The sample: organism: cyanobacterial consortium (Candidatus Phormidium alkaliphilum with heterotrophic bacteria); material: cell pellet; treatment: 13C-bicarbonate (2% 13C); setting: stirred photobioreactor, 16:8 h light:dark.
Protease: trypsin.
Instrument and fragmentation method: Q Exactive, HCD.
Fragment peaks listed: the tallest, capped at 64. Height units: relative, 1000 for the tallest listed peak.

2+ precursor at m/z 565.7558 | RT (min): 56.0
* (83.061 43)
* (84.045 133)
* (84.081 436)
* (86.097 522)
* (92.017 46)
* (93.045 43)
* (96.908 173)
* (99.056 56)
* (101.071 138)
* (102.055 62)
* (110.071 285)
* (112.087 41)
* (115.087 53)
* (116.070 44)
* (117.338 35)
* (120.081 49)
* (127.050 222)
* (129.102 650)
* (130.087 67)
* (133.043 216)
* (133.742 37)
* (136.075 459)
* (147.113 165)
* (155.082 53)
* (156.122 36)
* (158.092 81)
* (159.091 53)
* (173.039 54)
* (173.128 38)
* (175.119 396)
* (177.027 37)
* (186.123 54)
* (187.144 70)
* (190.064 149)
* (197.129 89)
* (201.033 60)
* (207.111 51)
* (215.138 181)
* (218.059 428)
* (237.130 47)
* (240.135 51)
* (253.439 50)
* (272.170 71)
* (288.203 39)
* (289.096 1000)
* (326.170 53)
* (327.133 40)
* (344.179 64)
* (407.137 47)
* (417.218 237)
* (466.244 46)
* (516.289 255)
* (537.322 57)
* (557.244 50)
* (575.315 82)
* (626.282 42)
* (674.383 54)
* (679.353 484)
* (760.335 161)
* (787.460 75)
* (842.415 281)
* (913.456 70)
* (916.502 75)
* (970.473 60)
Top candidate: C[Carbamidomethyl]GAYYVNQR (firm)
Mods: carbamidomethylation on C1 | Monoisotopic mass: 1129.4975 Da | Matched intensity: 49% | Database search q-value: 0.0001 | Precursor neutral mass: 1129.497 Da
Marked peaks:
* (83.061 43) (?)
* (84.045 133) (Imm-Q-NH3)
* (84.081 436) (?)
* (86.097 522) (?)
* (92.017 46) (?)
* (93.045 43) (?)
* (96.908 173) (?)
* (99.056 56) (?)
* (101.071 138) (Imm-Q)
* (102.055 62) (?)
* (110.071 285) (?)
* (112.087 41) (Imm-R-NH3)
* (115.087 53) (?)
* (116.070 44) (?)
* (117.338 35) (?)
* (120.081 49) (?)
* (127.050 222) (?)
* (129.102 650) (?)
* (130.087 67) (?)
* (133.043 216) (a1)
* (133.742 37) (?)
* (136.075 459) (Imm-Y)
* (147.113 165) (?)
* (155.082 53) (?)
* (156.122 36) (?)
* (158.092 81) (y1-NH3)
* (159.091 53) (?)
* (173.039 54) (?)
* (173.128 38) (?)
* (175.119 396) (y1)
* (177.027 37) (?)
* (186.123 54) (?)
* (187.144 70) (?)
* (190.064 149) (a2)
* (197.129 89) (?)
* (201.033 60) (?)
* (207.111 51) (?)
* (215.138 181) (?)
* (218.059 428) (b2)
* (237.130 47) (?)
* (240.135 51) (?)
* (253.439 50) (?)
* (272.170 71) (?)
* (288.203 39) (?)
* (289.096 1000) (b3)
* (326.170 53) (?)
* (327.133 40) (int. YY)
* (344.179 64) (?)
* (407.137 47) (?)
* (417.218 237) (y3)
* (466.244 46) (?)
* (516.289 255) (y4)
* (537.322 57) (?)
* (557.244 50) (precursor-NH3++)
* (575.315 82) (?)
* (626.282 42) (?)
* (674.383 54) (?)
* (679.353 484) (y5)
* (760.335 161) (?)
* (787.460 75) (?)
* (842.415 281) (y6)
* (913.456 70) (y7)
* (916.502 75) (?)
* (970.473 60) (y8)